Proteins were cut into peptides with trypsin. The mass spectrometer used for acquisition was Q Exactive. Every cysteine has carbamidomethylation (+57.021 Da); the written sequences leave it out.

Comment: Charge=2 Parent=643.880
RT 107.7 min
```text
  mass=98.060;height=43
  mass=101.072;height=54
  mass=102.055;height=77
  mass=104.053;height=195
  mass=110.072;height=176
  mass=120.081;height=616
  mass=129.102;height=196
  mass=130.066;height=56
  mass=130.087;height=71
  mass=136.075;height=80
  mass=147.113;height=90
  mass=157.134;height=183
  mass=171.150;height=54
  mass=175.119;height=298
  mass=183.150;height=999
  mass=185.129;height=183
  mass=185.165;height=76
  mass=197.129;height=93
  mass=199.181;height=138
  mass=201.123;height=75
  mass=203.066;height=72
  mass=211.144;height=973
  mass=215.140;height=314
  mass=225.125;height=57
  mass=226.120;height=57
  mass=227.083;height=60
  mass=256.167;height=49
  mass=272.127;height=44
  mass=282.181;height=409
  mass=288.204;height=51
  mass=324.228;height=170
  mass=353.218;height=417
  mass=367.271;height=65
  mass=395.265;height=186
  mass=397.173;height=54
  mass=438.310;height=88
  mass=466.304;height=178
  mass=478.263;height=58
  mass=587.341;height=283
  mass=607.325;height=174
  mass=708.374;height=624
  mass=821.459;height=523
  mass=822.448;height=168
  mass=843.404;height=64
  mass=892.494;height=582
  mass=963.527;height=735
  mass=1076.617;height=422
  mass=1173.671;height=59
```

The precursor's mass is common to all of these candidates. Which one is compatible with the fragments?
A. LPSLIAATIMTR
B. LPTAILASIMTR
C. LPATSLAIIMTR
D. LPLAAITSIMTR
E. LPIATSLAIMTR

Final answer: D, LPLAAITSIMTR. Counting the matched b and y ions gives 5 for A, 6 for B, 6 for C, 13 for D and 9 for E.

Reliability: 99%
Identified fragments: {"imm. M": 104.05, "internal-LA-CO": 157.13, "y1": 175.12, "a2": 183.15, "internal-LA": 185.13, "internal-IT-H2O": 197.13, "internal-SI": 201.12, "b2": 211.14, "internal-IT": 215.14, "internal-LAA": 256.17, "internal-PLA": 282.18, "b3": 324.23, "internal-PLAA": 353.22, "a4": 367.27, "b4": 395.27, "a5": 438.31, "b5": 466.30, "y11^2": 587.34, "y5": 607.33, "y6": 708.37, "y7": 821.46, "y8": 892.49, "y9": 963.53, "y10": 1076.62, "y11": 1173.67}